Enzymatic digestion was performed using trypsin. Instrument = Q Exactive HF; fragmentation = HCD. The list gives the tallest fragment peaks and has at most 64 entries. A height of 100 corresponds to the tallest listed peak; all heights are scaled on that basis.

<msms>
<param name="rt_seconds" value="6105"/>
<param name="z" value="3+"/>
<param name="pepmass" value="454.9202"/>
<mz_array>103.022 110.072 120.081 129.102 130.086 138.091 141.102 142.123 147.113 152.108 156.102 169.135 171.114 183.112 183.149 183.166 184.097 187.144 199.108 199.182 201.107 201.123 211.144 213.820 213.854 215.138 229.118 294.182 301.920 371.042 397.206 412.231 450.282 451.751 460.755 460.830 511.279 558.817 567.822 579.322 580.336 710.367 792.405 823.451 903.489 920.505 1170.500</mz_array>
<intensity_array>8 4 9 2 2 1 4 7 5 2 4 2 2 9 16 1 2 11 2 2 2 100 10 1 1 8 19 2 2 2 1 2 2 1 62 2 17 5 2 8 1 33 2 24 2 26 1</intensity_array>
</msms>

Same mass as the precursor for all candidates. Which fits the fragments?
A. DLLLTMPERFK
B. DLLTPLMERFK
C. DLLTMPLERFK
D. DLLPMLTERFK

DLLTPLMERFK, listed as B.

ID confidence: high
Peak annotations: a_2+ = 201.123, y_7++ = 460.755, y_5+ = 710.367, y_7+ = 920.505, y_6+ = 823.451, b_2+ = 229.118, y_8++ = 511.279, PL-CO internal = 183.149, LT-CO internal = 187.144, PL internal = 211.144, imm F = 120.081, y_4+ = 579.322, LT internal = 215.138, y_1+ = 147.113, y_9-H2O++ = 558.817, y_2+ = 294.182, y_3+ = 450.282, TP-CO internal = 171.114, y_1-H2O+ = 129.102, y_9++ = 567.822, TP internal = 199.108, y_1-NH3+ = 130.086, y_6++ = 412.231, y_7-H2O++ = 451.751